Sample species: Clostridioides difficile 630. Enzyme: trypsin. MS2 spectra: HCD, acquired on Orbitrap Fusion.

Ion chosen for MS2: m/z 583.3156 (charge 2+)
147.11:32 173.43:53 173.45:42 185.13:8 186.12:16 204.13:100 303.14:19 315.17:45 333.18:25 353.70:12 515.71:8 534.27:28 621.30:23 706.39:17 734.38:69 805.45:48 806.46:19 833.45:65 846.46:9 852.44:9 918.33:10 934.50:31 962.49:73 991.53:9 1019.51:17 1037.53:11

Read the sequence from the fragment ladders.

Taking the precursor at m/z 583.3156 with its charge of 2+, we get a neutral mass of 1164.617 Da.

The y series goes from the C-terminus, and its starting value is water plus a proton (19.018):
y1 147.11: +128.09 = K
y2 204.13: +57.02 = G
y3 333.18: +129.05 = E
y ion 846.46: +513.28 = unidentified residues
How far from the last y ion to MH+? 319.16 = possibly R + Y

Series: b; read from: N-terminus; start: a proton (1.007):
b ion 534.27: +533.26 = unidentified residues
b ion 621.30: +87.03 = S
b ion 734.38: +113.08 = L/I
b ion 833.45: +99.07 = V
b ion 962.49: +129.04 = E
b ion 1019.51: +57.02 = G
Taking water and the last b ion from MH+ leaves 128.10 = K

From b 534.27, y 846.46 and the neutral mass: 214.10 = possibly D + V

From these steps alone: [319.16][214.10]SLVEGK. L is written for L/I.

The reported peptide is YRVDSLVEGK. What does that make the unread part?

Gap 319.16 -> YR (319.164)
Gap 214.10 -> VD (214.095)
The peptide's calculated mass is 1164.614 Da.

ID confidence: 0.99
Peak annotations:
147.11  y1
186.12  y2-H2O
204.13  y2
303.14  b2-NH3
315.17  y3-H2O
333.18  y3
534.27  b4
621.30  b5
706.39  a6
734.38  b6
805.45  a7
833.45  b7
846.46  y8
934.50  a8
962.49  b8
1019.51  b9